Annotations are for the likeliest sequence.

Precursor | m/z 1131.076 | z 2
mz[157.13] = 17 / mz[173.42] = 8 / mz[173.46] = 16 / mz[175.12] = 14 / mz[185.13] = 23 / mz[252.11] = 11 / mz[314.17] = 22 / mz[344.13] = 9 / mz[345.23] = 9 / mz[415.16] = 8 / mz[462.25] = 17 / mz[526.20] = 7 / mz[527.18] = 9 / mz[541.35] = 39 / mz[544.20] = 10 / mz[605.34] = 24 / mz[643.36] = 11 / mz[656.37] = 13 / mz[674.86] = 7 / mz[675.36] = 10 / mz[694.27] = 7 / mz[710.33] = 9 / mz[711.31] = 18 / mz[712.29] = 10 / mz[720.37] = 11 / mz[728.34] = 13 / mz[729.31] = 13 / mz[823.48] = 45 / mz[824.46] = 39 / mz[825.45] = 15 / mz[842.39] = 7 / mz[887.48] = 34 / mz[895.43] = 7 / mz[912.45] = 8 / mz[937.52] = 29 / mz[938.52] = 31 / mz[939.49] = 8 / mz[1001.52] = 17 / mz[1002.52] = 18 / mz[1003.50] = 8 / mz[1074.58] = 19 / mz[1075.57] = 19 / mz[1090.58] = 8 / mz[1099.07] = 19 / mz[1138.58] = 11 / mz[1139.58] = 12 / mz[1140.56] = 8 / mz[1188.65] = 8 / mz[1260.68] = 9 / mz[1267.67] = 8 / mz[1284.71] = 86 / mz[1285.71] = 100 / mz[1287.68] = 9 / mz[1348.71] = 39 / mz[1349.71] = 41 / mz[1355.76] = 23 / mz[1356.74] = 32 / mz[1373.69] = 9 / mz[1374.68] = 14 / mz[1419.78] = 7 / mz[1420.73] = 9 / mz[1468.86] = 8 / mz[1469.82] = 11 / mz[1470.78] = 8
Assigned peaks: y1+ (175.12), y3+ (345.23), y5+ (605.34), y8+ (887.48), y9+ (1001.52), y10+ (1138.58), y12+ (1348.71), y12++ (674.86), y13+ (1419.78), b2+ (185.13), b3+ (314.17), b7+ (729.31), b8+ (842.39), b13+ (1374.68), y5-CH4SO+ (541.35), y8-CH4SO+ (823.48), y9-CH4SO+ (937.52), y10-CH4SO+ (1074.58), y12-CH4SO+ (1284.71), y13-CH4SO+ (1355.76), b7-H2O+ (711.31), b7-NH3+ (712.29), b9-H2O+ (895.43), a2+ (157.13), p-CH4SO++ (1099.07), int. PLHN (462.25), y12++ iso1 (675.36), y9-CH4SO+ iso1 (938.52), y9+ iso1 (1002.52), y10+ iso1 (1139.58), y12-CH4SO+ iso1 (1285.71), y12+ iso1 (1349.71)
ID: AIEANN[Deamidated]DLAPLHNPANLM[Oxidation]GIR [50%] or AIEAN[Deamidated]NDLAPLHNPANLM[Oxidation]GIR [45%]
The peaks do not settle the modification site.
Taxon: Fusobacterium nucleatum

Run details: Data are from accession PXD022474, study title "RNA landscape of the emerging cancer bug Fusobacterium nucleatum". This one is from Fusobacterium nucleatum subsp. nucleatum ATCC 23726. Proteins alkylated, acetone precipitated and trypsin digested; peptides desalted and analysed by nano LC-MS/MS on an Orbitrap Fusion with PicoView ion source. Sample conditions: strain: ATCC 23726. Protease used: trypsin. The peptide ions were fragmented by HCD; the mass spectrometer was Orbitrap Fusion.